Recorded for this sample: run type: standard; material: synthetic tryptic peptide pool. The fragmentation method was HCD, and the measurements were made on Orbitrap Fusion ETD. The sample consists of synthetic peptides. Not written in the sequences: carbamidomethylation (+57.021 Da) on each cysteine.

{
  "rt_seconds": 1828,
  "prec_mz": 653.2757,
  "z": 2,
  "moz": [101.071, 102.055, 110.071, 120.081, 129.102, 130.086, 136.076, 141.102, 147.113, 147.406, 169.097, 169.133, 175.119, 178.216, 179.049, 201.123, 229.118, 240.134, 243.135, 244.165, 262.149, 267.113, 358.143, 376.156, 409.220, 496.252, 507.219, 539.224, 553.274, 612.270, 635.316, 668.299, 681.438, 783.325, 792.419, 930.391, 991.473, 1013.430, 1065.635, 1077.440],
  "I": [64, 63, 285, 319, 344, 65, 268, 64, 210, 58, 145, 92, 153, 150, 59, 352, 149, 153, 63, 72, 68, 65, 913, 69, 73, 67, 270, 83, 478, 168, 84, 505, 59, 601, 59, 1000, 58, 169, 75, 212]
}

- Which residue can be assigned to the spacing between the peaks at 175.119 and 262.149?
  That is a gap of 87.030, so it matches serine (S) (residue mass 87.032).

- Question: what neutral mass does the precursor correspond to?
  A neutral mass of 1304.537 Da follows from (m/z − 1.00728) × 2.

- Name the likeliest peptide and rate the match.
  EVM(ox)FDDGSFSR
Confidence: 99%

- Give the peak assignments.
  m/z 102.06: a(1)
m/z 120.08: immonium F
m/z 175.12: y(1)
m/z 201.12: a(2)
m/z 229.12: b(2)
m/z 262.15: y(2)
m/z 358.14: b(3)-18
m/z 376.16: b(3)
m/z 409.22: y(3)
m/z 496.25: y(4)
m/z 507.22: y(9)-64^2
m/z 539.22: y(9)^2
m/z 553.27: y(5)
m/z 668.30: y(6)
m/z 783.33: y(7)
m/z 930.39: y(8)
m/z 1013.43: y(9)-64
m/z 1077.44: y(9)

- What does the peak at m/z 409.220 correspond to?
  m/z 409.220 corresponds to y(3), i.e. the last 3 residues (FSR), charge 1+.

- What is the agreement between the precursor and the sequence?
  The calculated m/z is 653.2744, so the error is +1.9 ppm.

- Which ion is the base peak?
  The signal at m/z 930.391 is annotated y(8): the last 8 residues (FDDGSFSR), charge 1+.